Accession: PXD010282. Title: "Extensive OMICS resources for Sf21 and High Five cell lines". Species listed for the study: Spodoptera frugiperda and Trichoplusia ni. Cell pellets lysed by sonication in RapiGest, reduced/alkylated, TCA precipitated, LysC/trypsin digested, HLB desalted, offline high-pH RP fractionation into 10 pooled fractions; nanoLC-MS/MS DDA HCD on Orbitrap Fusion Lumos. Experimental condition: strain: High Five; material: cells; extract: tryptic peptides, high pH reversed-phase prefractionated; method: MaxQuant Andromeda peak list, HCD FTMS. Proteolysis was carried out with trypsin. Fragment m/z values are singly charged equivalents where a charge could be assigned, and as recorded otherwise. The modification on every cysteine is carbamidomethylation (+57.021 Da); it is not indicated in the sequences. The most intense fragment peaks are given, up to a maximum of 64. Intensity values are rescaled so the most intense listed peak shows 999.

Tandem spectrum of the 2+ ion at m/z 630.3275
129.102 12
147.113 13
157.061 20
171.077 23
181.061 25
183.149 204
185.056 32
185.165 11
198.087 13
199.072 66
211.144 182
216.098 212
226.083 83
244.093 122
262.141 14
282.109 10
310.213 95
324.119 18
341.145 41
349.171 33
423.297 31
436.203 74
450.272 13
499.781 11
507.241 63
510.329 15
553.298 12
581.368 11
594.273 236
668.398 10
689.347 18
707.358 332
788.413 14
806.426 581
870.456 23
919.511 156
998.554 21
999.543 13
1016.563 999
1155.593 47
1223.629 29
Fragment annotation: y(1) +K 147.113 | y(2) +D 262.141 | y(3) +S 349.171 | y(4) +S 436.203 | y(5) +A 507.241 | y(6) +S 594.273 | y(7) +L 707.358 | y(8) +V 806.426 | y(9) +I 919.511 | y(10) +P 1016.563 | b(2) +NE 244.093 | b(3) +P 341.145 | b(5) +IV 553.298 | y(1)-H2O 129.102 | y(7)-H2O 689.347 | y(8)-H2O 788.413 | y(10)-H2O 998.554 | y(10)-NH3 999.543 | y(10)-H2O++ 499.781 | b(2)-H2O 226.083 | b(3)-NH3 324.119 | a(2) 216.098 | int. PI-CO 183.149 | int. PI 211.144 | int. PIV 310.213 | int. PIVL 423.297 | int. PIVLS 510.329 | int. PIVLSA 581.368
Candidates, best first:
* NEPIVLSASSDK (0.99)
Mods: none; Calculated monoisotopic mass: 1258.6405 Da; Cleavages seen: 10 of 11; Source protein: U5 small nuclear ribonucleoprotein 40 kDa protein (LOC113503864, A0A7E5WNS6); Residues: 329-340; Protein's organism: Trichoplusia ni; Precursor neutral mass: 1258.640 Da; Residues the ladder does not order: N1-E2